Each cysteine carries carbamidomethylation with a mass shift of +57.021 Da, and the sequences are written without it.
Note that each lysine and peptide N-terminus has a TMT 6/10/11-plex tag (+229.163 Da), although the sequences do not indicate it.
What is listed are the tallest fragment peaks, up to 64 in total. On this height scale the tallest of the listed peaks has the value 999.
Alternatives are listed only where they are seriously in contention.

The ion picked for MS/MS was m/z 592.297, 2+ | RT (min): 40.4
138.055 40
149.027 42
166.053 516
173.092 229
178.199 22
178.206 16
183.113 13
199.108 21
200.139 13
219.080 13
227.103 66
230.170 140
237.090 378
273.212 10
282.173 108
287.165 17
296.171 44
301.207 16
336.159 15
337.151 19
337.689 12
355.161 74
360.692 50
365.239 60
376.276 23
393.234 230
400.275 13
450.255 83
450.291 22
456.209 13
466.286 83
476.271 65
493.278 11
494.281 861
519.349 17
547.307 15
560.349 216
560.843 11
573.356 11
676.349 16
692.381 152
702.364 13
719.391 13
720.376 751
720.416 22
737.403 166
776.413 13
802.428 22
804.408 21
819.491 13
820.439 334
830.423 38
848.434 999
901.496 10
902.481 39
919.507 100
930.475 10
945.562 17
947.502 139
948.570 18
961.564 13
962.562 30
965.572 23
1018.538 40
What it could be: {"YTPEQVAM[+15.9949]": "99%"}
PTMs: oxidation on M8; Theoretical neutral mass: 1182.5794 Da; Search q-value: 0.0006; Organism: Mus musculus; Neutral mass: 1182.579 Da; Order not fixed by the main ion series: P3-E4
Fragment ions:
  166.053 y1
  237.090 y2
  336.159 y3
  393.234 b1
  494.281 b2
  720.376 b4
  848.434 b5
  947.502 b6
  1018.538 b7
  173.092 y2-CH4SO
  219.080 y2-H2O
  476.271 b2-H2O
  702.364 b4-H2O
  830.423 b5-H2O
  930.475 b6-NH3
  365.239 a1
  466.286 a2
  692.381 a4
  820.439 a5
  919.507 a6
  199.108 TP internal
  227.103 PE internal
  337.151 PEQ-H2O internal
  355.161 PEQ internal
  456.209 TPEQ internal
  230.170 whole tag

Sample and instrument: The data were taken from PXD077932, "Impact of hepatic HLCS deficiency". Taxon: Mus musculus. Experimental condition: run type: fraction series; material: liver; genotype: Hlcs floxed; time: 24 h fasted; tmt mix: eGFP-injected control and iCre-injected Hlcs liver knockout; fraction: 11. Cleaved with trypsin. Spectra were acquired by HCD fragmentation; the instrument was Orbitrap Fusion Lumos.